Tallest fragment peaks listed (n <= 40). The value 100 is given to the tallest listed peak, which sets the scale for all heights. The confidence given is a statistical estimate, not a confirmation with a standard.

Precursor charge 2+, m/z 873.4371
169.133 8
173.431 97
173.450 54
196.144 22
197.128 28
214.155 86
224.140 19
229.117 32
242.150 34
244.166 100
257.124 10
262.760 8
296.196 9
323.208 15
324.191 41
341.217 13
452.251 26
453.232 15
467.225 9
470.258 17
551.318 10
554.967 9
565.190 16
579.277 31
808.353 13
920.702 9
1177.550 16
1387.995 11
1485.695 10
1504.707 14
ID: QIVEVANALNDGYDPK, 0.90
PTMs: none
Molecular formula: C76H120N20O27
Protein match: Iron-sulfur protein (CD630_09980, Q18AK0)
Measured neutral mass: 1744.860 Da
Peak assignments:
mz,ion
244.17,y2
214.16,a2
324.19,b3-NH3
242.15,b2
229.12,internal VE
579.28,y5
452.25,b4-H2O
224.14,b2-H2O
470.26,b4
1177.55,y11
453.23,b4-NH3
323.21,b3-H2O
341.22,b3
808.35,y7
257.12,internal ANA
1485.70,b14-NH3
551.32,b5-H2O

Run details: The specimen is from Clostridioides difficile 630. The sample: strain: 630; material: cell lysate; extract: RNA-bait pull-down eluate (streptavidin beads). The protease here was trypsin. The instrument was Orbitrap Fusion, and the fragmentation method was HCD.